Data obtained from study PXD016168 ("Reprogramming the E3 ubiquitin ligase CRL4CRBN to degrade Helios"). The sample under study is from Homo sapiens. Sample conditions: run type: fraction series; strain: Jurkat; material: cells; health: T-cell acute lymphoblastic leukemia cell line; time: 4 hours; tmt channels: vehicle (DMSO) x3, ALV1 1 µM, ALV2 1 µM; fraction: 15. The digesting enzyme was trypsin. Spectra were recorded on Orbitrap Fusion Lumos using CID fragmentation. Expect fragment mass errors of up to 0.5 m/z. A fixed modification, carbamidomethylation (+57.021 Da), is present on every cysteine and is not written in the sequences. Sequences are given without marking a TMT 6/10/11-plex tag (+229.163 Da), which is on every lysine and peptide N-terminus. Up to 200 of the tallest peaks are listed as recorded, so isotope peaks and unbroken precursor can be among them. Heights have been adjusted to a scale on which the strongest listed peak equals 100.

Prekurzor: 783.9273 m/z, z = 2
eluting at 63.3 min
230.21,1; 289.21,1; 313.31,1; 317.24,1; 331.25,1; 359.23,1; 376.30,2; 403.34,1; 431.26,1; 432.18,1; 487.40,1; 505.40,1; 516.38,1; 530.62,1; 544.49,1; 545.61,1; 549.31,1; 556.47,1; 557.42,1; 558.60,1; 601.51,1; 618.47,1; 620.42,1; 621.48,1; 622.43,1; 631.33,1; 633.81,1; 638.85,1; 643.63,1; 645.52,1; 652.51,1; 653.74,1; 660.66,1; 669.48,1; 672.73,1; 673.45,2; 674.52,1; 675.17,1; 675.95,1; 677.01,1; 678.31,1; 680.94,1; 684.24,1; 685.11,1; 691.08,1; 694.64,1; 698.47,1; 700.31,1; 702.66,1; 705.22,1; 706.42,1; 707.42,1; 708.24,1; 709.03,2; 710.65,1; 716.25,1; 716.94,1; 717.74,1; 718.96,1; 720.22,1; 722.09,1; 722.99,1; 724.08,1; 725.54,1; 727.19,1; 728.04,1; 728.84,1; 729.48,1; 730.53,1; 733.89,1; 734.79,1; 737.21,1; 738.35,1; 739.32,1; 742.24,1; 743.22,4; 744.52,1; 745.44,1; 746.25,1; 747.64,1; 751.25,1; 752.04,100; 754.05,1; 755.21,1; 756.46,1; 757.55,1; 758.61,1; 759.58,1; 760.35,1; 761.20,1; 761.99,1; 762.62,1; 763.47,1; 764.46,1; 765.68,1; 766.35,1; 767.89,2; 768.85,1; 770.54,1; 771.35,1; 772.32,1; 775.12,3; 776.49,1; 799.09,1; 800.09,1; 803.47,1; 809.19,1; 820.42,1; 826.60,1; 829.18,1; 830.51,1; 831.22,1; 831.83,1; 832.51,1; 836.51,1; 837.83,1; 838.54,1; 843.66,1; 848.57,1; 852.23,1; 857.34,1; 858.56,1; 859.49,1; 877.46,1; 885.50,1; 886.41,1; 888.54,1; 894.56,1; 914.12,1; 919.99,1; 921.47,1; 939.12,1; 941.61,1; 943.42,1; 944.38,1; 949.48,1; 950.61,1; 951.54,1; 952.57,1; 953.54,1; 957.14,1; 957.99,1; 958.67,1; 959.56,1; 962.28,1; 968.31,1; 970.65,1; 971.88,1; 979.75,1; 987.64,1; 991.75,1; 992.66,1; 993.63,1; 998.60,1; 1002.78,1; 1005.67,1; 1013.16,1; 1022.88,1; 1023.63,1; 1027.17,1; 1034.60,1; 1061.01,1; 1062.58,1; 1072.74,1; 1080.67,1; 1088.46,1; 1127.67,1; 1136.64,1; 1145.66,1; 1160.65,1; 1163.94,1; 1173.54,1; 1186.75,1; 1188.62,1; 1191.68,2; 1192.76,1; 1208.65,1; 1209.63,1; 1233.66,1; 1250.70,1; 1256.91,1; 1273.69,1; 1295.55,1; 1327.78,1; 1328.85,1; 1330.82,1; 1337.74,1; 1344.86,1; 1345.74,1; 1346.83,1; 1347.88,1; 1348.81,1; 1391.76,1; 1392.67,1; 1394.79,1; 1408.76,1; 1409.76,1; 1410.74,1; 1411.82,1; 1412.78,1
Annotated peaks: 673.45 b_4 | 775.12 prec-H2O(2+) | 674.52 b_4 13C
Peptide: SNLEM(ox)EIEK [strong]
Elemental formula: C61[13C]8H117N13[15N]2O23S | Calculated monoisotopic mass: 1565.8377 Da | Mass error: +1.5 ppm | Matched intensity: 4% | Bonds covered: 1 of 8 | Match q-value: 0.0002 | Source protein: CD2-associated protein (CD2AP, Q9Y5K6) | Organism: Homo sapiens | Measured neutral mass: 1565.840 Da | Order not shown by the fragments: S1-E4, M5-K9